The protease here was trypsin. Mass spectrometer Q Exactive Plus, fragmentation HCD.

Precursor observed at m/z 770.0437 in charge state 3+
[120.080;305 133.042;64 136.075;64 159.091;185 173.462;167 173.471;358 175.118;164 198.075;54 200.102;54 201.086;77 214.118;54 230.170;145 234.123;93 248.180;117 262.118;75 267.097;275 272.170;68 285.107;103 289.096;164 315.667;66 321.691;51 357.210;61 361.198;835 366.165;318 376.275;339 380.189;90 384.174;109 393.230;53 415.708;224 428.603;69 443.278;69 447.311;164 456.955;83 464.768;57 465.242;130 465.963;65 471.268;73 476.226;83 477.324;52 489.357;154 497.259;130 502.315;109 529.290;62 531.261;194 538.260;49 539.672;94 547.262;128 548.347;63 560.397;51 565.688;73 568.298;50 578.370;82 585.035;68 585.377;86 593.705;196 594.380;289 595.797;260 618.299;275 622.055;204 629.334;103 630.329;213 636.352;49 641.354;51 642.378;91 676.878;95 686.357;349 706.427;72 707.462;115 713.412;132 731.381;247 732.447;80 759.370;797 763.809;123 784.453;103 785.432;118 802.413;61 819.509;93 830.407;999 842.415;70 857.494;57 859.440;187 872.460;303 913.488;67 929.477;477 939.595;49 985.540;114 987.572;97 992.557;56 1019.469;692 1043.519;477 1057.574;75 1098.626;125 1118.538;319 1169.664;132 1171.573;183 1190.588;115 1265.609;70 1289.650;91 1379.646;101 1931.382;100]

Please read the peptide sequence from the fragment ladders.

The precursor, m/z 770.0437 with charge state 3+, has neutral mass 2307.109 Da.

y series, C-terminal end first, starting from the mass of water plus a proton (19.018):
y1 175.118: +156.100 = R
y2 361.198: +186.080 = W
y3 476.226: +115.028 = D
y4 547.262: +71.036 = A
y5 618.299: +71.037 = A
y6 731.381: +113.082 = L/I
y7 859.440: +128.059 = Q
y8 1019.469: +160.029 = C(+57.02)
y9 1118.538: +99.069 = V
y10 1265.609: +147.071 = F
y11 1379.646: +114.037 = N
Last y -> MH+ (whole peptide): 928.47 = a stretch of undetermined residues

The b ladder begins at 1.007 (a proton) and is read from the N-terminus:
b? 531.261: +530.254 = a gap that could be D + W, after taking off the terminal +229.16
b? 630.329: +99.068 = V
b? 759.370: +129.041 = E
b? 830.407: +71.037 = A
b? 929.477: +99.070 = V
b? 1043.519: +114.042 = N
b? 1190.588: +147.069 = F
b? 1289.650: +99.062 = V

What the steps support is [530.254]VEAVNFVC(cam)QLAADWR; they leave the rest open. L stands for leucine or isoleucine, which have the same mass.

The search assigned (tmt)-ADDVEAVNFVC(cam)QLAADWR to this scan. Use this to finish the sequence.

- (tmt)-ADD: calculated 530.254, observed 530.254
Calculated mass 2307.116 Da; observed 2307.109 Da.

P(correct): 99%
Fragment matches: y1+ (175.118) | y2+ (361.198) | y3+ (476.226) | y4+ (547.262) | y5+ (618.299) | y6+ (731.381) | y7+ (859.440) | y8+ (1019.469) | y9+ (1118.538) | y10+ (1265.609) | y11+ (1379.646) | b3+ (531.261) | b4+ (630.329) | b5+ (759.370) | b6+ (830.407) | b7+ (929.477) | b8+ (1043.519) | b9+ (1190.588) | b10+ (1289.650) | y7-NH3+ (842.415) | a6+ (802.413) | internal EA (201.086) | internal VN (214.118) | internal NF-CO (234.123) | internal NF (262.118) | internal C(cam)Q (289.096) | immonium F (120.080) | immonium C(cam) (133.042) | immonium W (159.091) | cleaved tag (230.170)